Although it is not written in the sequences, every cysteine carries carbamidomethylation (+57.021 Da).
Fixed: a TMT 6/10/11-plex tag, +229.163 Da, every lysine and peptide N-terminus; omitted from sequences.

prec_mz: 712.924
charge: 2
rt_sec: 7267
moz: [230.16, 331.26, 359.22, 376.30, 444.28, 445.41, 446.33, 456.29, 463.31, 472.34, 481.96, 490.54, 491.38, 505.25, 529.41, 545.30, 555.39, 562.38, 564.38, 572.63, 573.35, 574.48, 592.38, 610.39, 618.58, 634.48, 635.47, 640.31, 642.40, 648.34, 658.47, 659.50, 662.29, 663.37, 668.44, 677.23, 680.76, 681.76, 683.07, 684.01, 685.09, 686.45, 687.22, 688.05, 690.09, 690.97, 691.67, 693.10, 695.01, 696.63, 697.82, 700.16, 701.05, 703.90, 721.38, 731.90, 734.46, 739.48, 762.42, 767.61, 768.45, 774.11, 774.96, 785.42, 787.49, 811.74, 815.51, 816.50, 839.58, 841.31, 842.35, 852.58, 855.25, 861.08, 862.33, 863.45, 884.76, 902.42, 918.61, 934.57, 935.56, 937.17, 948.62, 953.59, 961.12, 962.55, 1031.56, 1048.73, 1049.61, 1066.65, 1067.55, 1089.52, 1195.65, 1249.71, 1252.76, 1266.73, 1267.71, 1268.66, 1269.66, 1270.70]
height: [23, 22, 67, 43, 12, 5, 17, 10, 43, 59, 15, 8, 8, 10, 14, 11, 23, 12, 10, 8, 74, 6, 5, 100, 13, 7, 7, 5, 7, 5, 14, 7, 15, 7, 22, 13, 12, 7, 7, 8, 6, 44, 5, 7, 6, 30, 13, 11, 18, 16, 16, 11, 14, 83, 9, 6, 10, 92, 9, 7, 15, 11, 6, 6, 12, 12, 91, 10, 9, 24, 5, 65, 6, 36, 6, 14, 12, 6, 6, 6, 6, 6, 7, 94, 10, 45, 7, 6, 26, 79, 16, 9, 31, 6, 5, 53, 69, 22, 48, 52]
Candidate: ELTIEFSK
ID confidence: 99%
Modifications: only the fixed ones
Theoretical neutral mass: 1423.8328 Da
Explained intensity: 56%
Bond coverage: 7 of 7
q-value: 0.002
Taxon: Homo sapiens
Order not fixed by the main ion series: none
Assigned peaks: 610.39 y3 | 953.59 y6 | 739.48 y4 | 815.51 b5 | 703.90 parent-H2O²⁺ | 1066.65 y7 | 573.35 b3 | 359.22 b1 | 852.58 y5 | 472.34 b2 | 962.55 b6 | 686.45 b4 | 376.30 y1 | 463.31 y2 | 1049.61 b7 | 555.39 b3-H2O | 668.44 b4-H2O | 331.26 a1 | 446.33 y2-NH3 | 1067.55 y7 13C | 658.47 a4 | 787.49 a5 | 444.28 a2 | 545.30 a3 | 816.50 b5 13C | 1031.56 b7-H2O | 935.56 y6-H2O | 1048.73 y7-H2O | 934.57 a6 | 574.48 b3 13C | 592.38 y3-H2O

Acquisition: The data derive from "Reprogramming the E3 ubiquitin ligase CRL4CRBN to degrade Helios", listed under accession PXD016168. The origin of the sample is Homo sapiens. Experimental condition: run type: fraction series; strain: Jurkat; material: cells; health: T-cell acute lymphoblastic leukemia cell line; time: 4 hours; tmt channels: vehicle (DMSO) x3, ALV1 1 µM, ALV2 1 µM; fraction: 1. Proteins were digested with trypsin. Spectra were acquired by CID fragmentation; the instrument was Orbitrap Fusion Lumos. Low-resolution MS/MS; allow 0.5 m/z on fragment masses.